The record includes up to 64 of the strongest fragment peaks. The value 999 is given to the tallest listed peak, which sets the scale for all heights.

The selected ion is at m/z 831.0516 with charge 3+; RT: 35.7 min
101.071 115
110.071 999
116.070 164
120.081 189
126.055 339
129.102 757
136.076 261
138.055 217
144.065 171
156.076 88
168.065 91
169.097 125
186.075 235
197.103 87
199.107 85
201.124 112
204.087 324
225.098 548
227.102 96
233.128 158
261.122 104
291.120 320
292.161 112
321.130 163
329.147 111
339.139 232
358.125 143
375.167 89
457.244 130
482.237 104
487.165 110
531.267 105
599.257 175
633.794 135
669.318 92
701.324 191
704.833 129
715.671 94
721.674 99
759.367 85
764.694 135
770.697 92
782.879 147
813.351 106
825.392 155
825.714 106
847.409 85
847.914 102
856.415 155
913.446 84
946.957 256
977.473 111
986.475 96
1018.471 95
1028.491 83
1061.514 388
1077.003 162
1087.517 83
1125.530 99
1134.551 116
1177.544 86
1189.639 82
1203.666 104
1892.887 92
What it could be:
#1 HSNPYPWEEFRDGKQYKFY (probable)
Mods: none
Chemical formula: C118H155N29O32
Explained intensity: 36%
Bond coverage: 7 of 18
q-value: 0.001
Source protein: Putative mitochondrial NADH dehydrogenase (Ubiquinone) 1 alpha subcomplex (Q0PXZ1)
Protein positions: 48-66
Species: Diaphorina citri
Neutral mass: 2490.133 Da
Fragment assignments: 101.071: Q immonium, 110.071: H immonium, 120.081: F immonium, 136.076: Y immonium, 197.103: a2, 225.098: b2, 321.130: b3-18, 329.147: y2, 339.139: b3, 375.167: internal NPY, 457.244: y3, 599.257: b5, 946.957: y14^2, 1028.491: y15^2, 1077.003: y16^2, 1125.530: y17-17^2, 1177.544: y18^2, 1892.887: y14

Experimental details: Origin (species): Diaphorina citri. The peptides were measured without protease digestion. Instrument for these spectra: Orbitrap Fusion Lumos.